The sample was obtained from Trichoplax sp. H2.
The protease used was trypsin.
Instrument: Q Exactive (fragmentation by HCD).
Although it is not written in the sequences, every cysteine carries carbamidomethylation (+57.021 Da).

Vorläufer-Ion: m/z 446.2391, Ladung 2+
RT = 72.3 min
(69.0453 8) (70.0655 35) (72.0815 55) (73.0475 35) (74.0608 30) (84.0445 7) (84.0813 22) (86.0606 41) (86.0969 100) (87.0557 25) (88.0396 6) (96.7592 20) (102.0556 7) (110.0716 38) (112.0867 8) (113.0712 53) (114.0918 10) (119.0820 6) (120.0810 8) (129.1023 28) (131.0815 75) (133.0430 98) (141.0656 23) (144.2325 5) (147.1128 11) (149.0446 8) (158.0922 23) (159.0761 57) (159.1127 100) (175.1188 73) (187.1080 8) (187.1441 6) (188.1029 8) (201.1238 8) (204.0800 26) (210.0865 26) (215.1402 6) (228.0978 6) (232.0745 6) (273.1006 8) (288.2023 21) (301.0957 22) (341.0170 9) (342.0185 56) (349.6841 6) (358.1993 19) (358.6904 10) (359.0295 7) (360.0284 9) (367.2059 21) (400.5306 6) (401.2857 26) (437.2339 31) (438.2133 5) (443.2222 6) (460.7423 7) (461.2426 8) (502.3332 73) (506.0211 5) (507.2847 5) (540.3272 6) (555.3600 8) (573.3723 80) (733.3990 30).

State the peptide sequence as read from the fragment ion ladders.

The neutral mass calculated from the precursor m/z 446.2391 and charge 2+ is 890.464 Da.

The y series goes from the C-terminus, and its starting value is water plus a proton (19.018):
y1 175.1188: +156.1010 = R
y2 288.2023: +113.0835 = L/I
y3 401.2857: +113.0834 = L/I
y4 502.3332: +101.0475 = T
y5 573.3723: +71.0391 = A
y6 733.3990: +160.0267 = C(+57.02)
Step from the last y ion to MH+: 158.07 = a gap that may be A + S, or G + T (this step gives no order)

That gives <158.07>CATLLR; these steps do not settle the rest. L stands for leucine or isoleucine, which have the same mass.

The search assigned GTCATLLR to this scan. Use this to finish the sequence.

Gap 158.07 -> GT (158.069)
Total: 890.464 Da calculated, 890.464 Da from the precursor.

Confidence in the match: 99%
Matched peaks: {"immonium L/I": 86.0969, "immonium C(cam)": 133.0430, "y5": 573.3723, "a2": 131.0815, "y1": 175.1188, "y4": 502.3332, "b2": 159.0761, "p-H2O(2+)": 437.2339, "y6": 733.3990, "immonium T": 74.0608, "y3": 401.2857, "CA-CO internal": 204.0800, "y1-NH3": 158.0922, "b2-H2O": 141.0656, "b3-H2O": 301.0957, "y6(2+)": 367.2059, "y2": 288.2023, "y6-H2O(2+)": 358.1993, "y6-NH3(2+)": 358.6904, "immonium R-NH3": 112.0867, "y5-H2O": 555.3600, "TL-CO internal": 187.1441, "CA internal": 232.0745, "TL internal": 215.1402}